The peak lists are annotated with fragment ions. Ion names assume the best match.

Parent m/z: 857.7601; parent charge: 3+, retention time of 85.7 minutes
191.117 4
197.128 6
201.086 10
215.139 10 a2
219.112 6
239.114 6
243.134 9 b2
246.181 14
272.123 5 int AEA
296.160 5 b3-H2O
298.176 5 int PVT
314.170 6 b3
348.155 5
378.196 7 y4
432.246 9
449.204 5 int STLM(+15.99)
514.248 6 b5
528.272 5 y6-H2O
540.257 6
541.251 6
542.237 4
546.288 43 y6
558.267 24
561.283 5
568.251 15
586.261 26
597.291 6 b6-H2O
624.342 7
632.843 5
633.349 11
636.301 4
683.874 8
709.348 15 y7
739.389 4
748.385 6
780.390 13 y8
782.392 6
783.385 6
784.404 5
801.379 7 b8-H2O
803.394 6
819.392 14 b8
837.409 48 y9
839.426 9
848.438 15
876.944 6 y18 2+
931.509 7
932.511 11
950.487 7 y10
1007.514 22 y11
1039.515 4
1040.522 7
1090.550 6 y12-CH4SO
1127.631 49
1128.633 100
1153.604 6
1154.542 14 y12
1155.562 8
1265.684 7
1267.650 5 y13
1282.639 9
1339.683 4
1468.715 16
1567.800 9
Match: ELAEATGFPVTSTLM(+15.99)GLGAYPASGSK
Estimated confidence: almost certain
Also possible: none found
PTMs: oxidation on M15; Elemental formula: C113H179N27O39S; Matched intensity: 36%; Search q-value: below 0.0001; From protein: Acetolactate synthase (Pden_2169, A1B417); Species: Paracoccus denitrificans; Order taken from the database: E1-L2, E4-A5, T6-F8, P9-T13, P21-A22, S23-K26

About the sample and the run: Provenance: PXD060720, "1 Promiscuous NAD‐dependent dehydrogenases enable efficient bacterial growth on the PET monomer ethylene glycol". In terms of species, the sample is from Paracoccus denitrificans SD1. Recorded for this sample: material: cells. Cleavage enzyme: trypsin. Precursors were fragmented using HCD; instrument: Orbitrap Exploris 480.